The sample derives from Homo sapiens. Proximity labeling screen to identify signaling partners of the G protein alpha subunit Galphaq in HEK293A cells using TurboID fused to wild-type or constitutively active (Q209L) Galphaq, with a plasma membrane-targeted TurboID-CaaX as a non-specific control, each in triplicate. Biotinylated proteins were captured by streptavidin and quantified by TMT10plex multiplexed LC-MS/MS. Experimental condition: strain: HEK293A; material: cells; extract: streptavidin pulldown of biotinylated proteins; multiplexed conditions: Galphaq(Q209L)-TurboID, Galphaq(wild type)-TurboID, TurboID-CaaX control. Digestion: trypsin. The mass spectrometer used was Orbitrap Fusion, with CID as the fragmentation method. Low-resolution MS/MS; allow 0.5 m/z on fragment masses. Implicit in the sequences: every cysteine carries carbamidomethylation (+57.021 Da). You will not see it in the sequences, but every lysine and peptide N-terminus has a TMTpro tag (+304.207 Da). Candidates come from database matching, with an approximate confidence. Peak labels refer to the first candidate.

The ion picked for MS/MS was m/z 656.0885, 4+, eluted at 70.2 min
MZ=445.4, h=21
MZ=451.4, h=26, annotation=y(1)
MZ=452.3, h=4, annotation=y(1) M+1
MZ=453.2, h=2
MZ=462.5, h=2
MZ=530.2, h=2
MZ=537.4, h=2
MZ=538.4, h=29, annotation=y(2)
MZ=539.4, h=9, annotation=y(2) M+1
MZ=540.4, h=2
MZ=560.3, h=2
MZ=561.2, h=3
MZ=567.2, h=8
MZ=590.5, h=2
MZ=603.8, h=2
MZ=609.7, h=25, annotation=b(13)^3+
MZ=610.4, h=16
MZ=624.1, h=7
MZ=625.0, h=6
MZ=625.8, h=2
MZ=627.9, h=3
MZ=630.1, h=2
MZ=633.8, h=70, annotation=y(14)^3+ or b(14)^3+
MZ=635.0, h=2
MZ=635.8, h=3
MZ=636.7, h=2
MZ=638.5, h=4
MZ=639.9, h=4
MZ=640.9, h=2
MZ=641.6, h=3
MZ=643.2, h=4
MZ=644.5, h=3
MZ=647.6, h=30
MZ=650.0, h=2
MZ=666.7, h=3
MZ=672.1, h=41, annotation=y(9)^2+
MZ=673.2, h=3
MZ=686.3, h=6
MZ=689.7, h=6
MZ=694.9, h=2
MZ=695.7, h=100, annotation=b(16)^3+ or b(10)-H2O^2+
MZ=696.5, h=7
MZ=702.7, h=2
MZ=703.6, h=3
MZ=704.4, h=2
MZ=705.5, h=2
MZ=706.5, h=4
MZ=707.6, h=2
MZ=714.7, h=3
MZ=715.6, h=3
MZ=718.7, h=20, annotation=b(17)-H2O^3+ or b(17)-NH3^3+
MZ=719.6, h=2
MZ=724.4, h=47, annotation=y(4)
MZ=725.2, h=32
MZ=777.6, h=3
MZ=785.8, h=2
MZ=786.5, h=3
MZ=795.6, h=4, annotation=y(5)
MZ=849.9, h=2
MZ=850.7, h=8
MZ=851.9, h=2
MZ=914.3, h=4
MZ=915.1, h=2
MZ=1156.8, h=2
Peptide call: SPPHHSGFQQYQQADASK (0.99)
Modified residues: only the fixed ones; Molecular formula: C103[13C]14H175N29[15N]4O35; Monoisotopic mass: 2620.3279 Da; Precursor error: -1.2 ppm; Matched intensity: 60%; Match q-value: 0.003; Organism: Homo sapiens; Residues whose order the peaks leave open: S1-Q9, Q10-Q13, D15-A16